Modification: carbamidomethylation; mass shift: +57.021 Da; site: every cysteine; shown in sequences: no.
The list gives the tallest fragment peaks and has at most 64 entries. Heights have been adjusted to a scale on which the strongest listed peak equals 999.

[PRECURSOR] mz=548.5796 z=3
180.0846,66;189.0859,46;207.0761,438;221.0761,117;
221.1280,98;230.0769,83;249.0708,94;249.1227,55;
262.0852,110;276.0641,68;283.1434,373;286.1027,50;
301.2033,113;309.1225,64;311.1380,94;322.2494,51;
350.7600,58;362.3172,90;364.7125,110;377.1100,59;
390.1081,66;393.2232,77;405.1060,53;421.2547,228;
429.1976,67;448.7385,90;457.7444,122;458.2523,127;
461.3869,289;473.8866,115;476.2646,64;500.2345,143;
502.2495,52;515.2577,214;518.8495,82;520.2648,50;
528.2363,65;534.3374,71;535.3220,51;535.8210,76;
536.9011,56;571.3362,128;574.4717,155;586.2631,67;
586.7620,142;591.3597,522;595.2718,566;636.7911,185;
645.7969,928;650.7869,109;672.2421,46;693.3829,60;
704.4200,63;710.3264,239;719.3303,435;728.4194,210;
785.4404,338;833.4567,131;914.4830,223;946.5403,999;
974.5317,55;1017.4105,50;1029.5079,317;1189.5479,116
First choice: (carb)-YFTCDEGHGIFVR
How sure: 99%
PTMs: carbamylation on the N-terminus
Calculated mass: 1642.7198 Da
Mass error: -1.7 ppm
Share of listed intensity explained: 58%
Bonds covered: 10 of 12
Residues whose order the peaks leave open: F11-R13
What each peak is: 207.0761 = b1, 221.1280 = FT-CO internal, 249.1227 = FT internal, 262.0852 = TC internal, 276.0641 = CD internal, 364.7125 = y6++, 377.1100 = TCD internal, 393.2232 = y7++, 405.1060 = CDE internal, 421.2547 = y3, 448.7385 = y8-H2O++, 457.7444 = y8++, 515.2577 = y9++, 534.3374 = y4, 586.2631 = y10-H2O++, 586.7620 = y10-NH3++, 591.3597 = y5, 595.2718 = y10++, 636.7911 = y11-H2O++, 645.7969 = y11++, 710.3264 = y12-H2O++, 719.3303 = y12++, 728.4194 = y6, 785.4404 = y7, 914.4830 = y8, 1029.5079 = y9, 1189.5479 = y10

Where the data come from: Origin (species): Homo sapiens. Experimental condition: strain: BT-474; material: cultured breast cancer cells; extract: full proteome, hydrophilic strong anion exchange fractionation; fraction: 21. Enzymatic digestion was performed using trypsin. Tandem mass spectra were obtained by HCD.